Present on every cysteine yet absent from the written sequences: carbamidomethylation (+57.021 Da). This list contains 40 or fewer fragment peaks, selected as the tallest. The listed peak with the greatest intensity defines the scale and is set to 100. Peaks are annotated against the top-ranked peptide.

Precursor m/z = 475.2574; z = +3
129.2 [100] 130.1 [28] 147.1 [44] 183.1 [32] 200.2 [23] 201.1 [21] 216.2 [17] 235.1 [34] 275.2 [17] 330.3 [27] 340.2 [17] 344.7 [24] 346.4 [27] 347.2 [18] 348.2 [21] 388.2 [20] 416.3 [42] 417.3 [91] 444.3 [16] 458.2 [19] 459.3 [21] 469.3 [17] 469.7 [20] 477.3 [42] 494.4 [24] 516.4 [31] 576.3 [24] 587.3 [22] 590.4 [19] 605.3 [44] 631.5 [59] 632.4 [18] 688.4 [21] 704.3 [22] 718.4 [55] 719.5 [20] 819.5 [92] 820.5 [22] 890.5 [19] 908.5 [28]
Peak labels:
- 129.2: y1-H2O
- 147.1: y1
- 275.2: b2-H2O
- 344.7: b6-H2O++
- 416.3: y7++
- 469.3: parent-H2O+++
- 494.4: y8++
- 576.3: b5-NH3
- 587.3: y5-H2O
- 605.3: y5
- 688.4: b6-H2O
- 718.4: y6
- 719.5: y6 isotope
- 819.5: b7
- 820.5: b7 isotope
Candidates, best first:
- EYGSRLITNKDK - probable, 90%
Chemical formula: C61H102N18O21
Monoisotopic mass: 1422.7467 Da
Explained intensity: 45%
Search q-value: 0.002
Protein match: tRNA methyltransferase complex GCD14 subunit (Nmar_0690, A9A497)
Position in protein: 46-57
Measured neutral mass: 1422.750 Da

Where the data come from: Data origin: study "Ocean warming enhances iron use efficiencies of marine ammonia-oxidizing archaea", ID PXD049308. Sample: Nitrosopumilus maritimus SCM1. Sample conditions: strain: SCM1; material: whole cells; medium: trace metal clean medium with 1 mM ammonia. Cleavage enzyme: trypsin. The data come from Orbitrap Fusion. Fragment masses are of low resolution, good to about 0.5 m/z.